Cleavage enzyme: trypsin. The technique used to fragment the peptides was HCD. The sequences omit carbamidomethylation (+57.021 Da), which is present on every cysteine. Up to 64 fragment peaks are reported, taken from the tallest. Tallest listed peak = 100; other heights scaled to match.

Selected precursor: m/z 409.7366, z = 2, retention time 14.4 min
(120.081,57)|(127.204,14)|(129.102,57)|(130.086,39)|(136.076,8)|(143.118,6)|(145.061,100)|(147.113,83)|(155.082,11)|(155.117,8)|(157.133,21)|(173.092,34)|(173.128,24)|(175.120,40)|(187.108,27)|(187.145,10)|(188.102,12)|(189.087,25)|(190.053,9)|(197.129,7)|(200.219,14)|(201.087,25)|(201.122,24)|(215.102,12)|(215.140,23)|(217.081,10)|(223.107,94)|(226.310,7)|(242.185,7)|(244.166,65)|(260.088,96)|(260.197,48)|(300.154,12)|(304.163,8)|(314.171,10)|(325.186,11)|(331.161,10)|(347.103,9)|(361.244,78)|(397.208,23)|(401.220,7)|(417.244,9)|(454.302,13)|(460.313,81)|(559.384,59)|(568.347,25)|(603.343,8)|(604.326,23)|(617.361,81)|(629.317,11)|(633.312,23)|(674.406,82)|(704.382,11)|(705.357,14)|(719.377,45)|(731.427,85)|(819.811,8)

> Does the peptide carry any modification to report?
No modifications to list.

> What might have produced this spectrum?
  SGDVVTLK [99%]

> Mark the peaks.
129.102 is y1-H2O, 130.086 is y1-NH3, 145.061 is b2, 147.113 is y1, 173.128 is internal VT-CO, 187.108 is internal DV-CO, 187.145 is internal TL-CO, 197.129 is internal TL-H2O, 201.122 is internal VT, 215.102 is internal DV, 215.140 is internal TL, 242.185 is y2-H2O, 260.088 is b3, 260.197 is y2, 314.171 is internal DVV, 361.244 is y3, 401.220 is p-NH3^2+, 460.313 is y4, 559.384 is y5, 674.406 is y6, 731.427 is y7